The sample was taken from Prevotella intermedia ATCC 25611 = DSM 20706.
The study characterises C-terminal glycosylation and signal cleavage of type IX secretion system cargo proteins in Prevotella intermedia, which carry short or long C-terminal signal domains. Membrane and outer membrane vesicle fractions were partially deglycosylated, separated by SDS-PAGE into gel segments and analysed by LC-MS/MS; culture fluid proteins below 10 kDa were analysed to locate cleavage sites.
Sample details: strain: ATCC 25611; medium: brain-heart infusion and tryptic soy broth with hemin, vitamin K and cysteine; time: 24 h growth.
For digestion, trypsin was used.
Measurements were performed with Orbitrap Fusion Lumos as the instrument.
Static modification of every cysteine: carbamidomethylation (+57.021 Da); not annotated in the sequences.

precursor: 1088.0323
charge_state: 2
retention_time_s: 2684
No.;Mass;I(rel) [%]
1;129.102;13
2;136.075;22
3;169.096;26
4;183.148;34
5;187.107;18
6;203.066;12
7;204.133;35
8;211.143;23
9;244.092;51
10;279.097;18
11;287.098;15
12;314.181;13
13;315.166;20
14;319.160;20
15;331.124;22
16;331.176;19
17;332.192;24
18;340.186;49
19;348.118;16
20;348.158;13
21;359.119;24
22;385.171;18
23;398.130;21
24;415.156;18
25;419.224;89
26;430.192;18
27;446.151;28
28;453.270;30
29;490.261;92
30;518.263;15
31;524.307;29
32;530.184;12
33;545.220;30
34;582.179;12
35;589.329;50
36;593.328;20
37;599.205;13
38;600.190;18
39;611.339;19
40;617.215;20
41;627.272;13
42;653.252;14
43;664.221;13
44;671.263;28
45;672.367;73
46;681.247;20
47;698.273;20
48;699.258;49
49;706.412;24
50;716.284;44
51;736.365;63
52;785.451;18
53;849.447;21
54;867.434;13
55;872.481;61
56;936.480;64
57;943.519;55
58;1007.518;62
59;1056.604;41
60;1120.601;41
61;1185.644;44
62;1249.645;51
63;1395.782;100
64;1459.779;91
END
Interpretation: VSDQDGNPIELASIM(ox)VASQGK
Estimated confidence: firm
Elemental formula: C90H151N25O35S; Monoisotopic mass: 2174.0525 Da; Precursor error: -1.1 ppm; Explained intensity: 82%; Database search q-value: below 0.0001; Precursor neutral mass: 2174.050 Da
Fragment ions:
m/z 204.133: y(2)
m/z 332.192: y(3)
m/z 419.224: y(4)
m/z 490.261: y(5)
m/z 589.329: y(6)
m/z 736.365: y(7)
m/z 849.447: y(8)
m/z 936.480: y(9)
m/z 1007.518: y(10)
m/z 1120.601: y(11)
m/z 1249.645: y(12)
m/z 1459.779: y(14)
m/z 187.107: b(2)
m/z 430.192: b(4)
m/z 545.220: b(5)
m/z 716.284: b(7)
m/z 129.102: y(1)-H2O
m/z 314.181: y(3)-H2O
m/z 315.166: y(3)-NH3
m/z 672.367: y(7)-CH4SO
m/z 785.451: y(8)-CH4SO
m/z 872.481: y(9)-CH4SO
m/z 943.519: y(10)-CH4SO
m/z 1056.604: y(11)-CH4SO
m/z 1185.644: y(12)-CH4SO
m/z 1395.782: y(14)-CH4SO
m/z 169.096: b(2)-H2O
m/z 698.273: b(7)-H2O
m/z 699.258: b(7)-NH3
m/z 183.148: internal PI-CO
m/z 203.066: internal SD
m/z 211.143: internal PI
m/z 244.092: internal DQ
m/z 287.098: internal DGN
m/z 331.124: internal SDQ
m/z 340.186: internal PIE
m/z 348.158: internal SIM(ox)
m/z 359.119: internal DQD
m/z 415.156: internal QDGN
m/z 446.151: internal SDQD
m/z 453.270: internal PIEL
m/z 524.307: internal PIELA
m/z 611.339: internal PIELAS